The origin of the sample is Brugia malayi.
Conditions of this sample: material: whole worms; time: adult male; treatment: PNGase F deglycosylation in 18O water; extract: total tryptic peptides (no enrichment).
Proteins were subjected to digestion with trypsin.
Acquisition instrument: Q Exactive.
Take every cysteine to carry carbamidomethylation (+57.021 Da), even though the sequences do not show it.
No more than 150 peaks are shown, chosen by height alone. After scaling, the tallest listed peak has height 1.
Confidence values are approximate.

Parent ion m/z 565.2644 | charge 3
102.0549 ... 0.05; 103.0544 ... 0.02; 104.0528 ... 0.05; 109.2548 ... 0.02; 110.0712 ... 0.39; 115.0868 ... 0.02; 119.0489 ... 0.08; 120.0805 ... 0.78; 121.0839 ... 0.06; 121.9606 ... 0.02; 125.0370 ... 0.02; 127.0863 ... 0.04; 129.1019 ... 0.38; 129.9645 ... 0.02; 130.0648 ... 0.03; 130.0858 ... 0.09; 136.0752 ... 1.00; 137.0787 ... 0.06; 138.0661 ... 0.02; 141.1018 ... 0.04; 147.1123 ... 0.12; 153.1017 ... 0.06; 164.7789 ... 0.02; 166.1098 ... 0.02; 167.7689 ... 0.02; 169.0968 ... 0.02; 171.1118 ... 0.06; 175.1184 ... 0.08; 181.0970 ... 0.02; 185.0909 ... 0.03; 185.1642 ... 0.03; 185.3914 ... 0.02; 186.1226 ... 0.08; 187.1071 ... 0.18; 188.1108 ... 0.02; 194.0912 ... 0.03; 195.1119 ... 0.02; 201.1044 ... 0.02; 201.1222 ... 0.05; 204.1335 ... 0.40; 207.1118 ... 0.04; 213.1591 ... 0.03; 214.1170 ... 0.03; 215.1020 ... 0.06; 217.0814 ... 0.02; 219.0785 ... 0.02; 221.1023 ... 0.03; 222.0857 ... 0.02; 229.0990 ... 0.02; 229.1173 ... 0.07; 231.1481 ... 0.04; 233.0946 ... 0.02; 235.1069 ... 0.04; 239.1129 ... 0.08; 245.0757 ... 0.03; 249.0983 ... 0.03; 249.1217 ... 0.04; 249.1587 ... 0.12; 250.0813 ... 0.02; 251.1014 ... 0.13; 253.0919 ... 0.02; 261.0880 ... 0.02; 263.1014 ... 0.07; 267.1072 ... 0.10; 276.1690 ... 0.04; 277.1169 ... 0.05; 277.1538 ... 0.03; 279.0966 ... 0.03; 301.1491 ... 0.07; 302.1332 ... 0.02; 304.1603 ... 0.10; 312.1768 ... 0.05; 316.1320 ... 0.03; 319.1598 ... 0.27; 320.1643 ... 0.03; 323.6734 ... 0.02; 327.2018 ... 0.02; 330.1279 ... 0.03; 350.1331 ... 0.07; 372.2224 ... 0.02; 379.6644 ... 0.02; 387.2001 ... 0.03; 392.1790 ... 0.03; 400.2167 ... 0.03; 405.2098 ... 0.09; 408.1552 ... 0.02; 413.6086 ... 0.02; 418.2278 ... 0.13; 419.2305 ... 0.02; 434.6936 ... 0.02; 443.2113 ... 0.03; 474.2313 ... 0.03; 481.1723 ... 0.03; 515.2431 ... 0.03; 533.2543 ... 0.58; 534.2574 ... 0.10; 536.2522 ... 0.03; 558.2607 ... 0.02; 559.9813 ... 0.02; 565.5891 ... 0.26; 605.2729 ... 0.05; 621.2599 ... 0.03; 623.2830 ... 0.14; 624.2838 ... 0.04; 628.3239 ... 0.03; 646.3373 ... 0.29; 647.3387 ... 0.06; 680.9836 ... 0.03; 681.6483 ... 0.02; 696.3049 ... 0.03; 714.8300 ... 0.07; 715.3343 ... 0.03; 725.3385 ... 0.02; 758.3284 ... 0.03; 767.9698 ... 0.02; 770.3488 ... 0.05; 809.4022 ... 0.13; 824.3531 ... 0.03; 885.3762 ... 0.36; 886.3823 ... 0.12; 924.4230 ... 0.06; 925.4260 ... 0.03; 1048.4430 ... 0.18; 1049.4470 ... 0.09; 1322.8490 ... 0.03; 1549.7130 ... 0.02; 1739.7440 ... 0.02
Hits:
* KFEMSFDYIDVDGK: almost certain
PTMs: none
Mass error: +0.5 ppm
Matched intensity: 74%
Protein: Bm7191 (Bm7191, A0A0I9NBN2)
Position in protein: 251-264
Observed mass: 1692.771 Da
Matched peaks: 147.1123 [y1], 204.1335 [y2], 319.1598 [y3], 418.2278 [y4], 533.2543 [y5], 646.3373 [y6], 323.6734 [y6 2+], 809.4022 [y7], 924.4230 [y8], 276.1690 [b2], 405.2098 [b3], 536.2522 [b4], 623.2830 [b5], 770.3488 [b6], 885.3762 [b7], 1048.4430 [b8], 129.1019 [y1-H2O], 130.0858 [y1-NH3], 186.1226 [y2-H2O], 187.1071 [y2-NH3], 301.1491 [y3-H2O], 302.1332 [y3-NH3], 400.2167 [y4-H2O], 201.1044 [y4-NH3 2+], 515.2431 [y5-H2O], 628.3239 [y6-H2O], 387.2001 [b3-H2O], 605.2729 [b5-H2O], 201.1222 [int(ID-CO)], 207.1118 [int(SF-CO)], 215.1020 [int(DV)], 219.0785 [int(MS)], 229.1173 [int(ID)], 233.0946 [int(EM-CO)], 235.1069 [int(SF)], 249.1217 [int(FE-CO)], 249.1587 [int(YI-CO)], 251.1014 [int(DY-CO)], 261.0880 [int(EM)], 263.1014 [int(FD)], 277.1169 [int(FE)], 277.1538 [int(YI)], 279.0966 [int(DY)], 330.1279 [int(DVD)], 350.1331 [int(SFD)], 392.1790 [int(DYI)], 408.1552 [int(FEM)], 443.2113 [int(IDVD)], 481.1723 [int(MSFD)], 102.0549 [imm. E], 104.0528 [imm. M], 120.0805 [imm. F], 136.0752 [imm. Y], 121.0839 [imm. F 13C], 137.0787 [imm. Y 13C], 188.1108 [y2-NH3 13C], 320.1643 [y3 13C], 419.2305 [y4 13C], 534.2574 [y5 13C], 624.2838 [b5 13C], 647.3387 [y6 13C], 886.3823 [b7 13C], 925.4260 [y8 13C], 1049.4470 [b8 13C]